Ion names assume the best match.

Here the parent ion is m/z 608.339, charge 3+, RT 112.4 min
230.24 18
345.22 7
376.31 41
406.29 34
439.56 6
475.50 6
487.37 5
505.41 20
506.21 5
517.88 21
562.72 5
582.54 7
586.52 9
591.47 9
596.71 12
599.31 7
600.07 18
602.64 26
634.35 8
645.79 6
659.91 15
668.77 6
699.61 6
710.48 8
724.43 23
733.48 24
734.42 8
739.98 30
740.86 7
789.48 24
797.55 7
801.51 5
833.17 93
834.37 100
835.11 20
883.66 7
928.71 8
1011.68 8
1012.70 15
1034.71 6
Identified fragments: 376.31 -> y1 | 406.29 -> b5^2 | 739.98 -> y10^2 | 602.64 -> prec-H2O^3 | 789.48 -> y4 | 724.43 -> b10^2 | 517.88 -> b7^2 | 505.41 -> y2 | 659.91 -> b9^2 | 591.47 -> b8^2 | 586.52 -> b3 | 1011.68 -> y6 | 345.22 -> b1 | 582.54 -> b8-H2O^2 | 883.66 -> b6 | 1034.71 -> b7 | 699.61 -> b4 | 487.37 -> y2-H2O
Shortlist:
1) (tmt)-DLQILAEFHEK(tmt) with a sodium ion in place of a proton (+21.982 Da); the site is not settled - strong, 90%

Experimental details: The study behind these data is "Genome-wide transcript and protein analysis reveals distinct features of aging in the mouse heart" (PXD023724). The sample material stems from Mus musculus. Cross-sectional aging study of hearts from genetically diverse Diversity Outbred mice at 6, 12 and 18 months of age, combining transcriptome and TMT proteome data to find age-related changes and genetic loci modulating them. Ten mice of mixed age and sex were labelled per TMT 10-plex batch, and each batch was fractionated. Conditions of this sample: strain: Diversity Outbred; material: heart; mixed in run: 10 mice of ages 6, 12 and 18 months, both sexes. Proteins were digested with trypsin. The measurements used Orbitrap Fusion as the mass spectrometer and CID for fragmentation. Expect fragment mass errors of up to 0.5 m/z.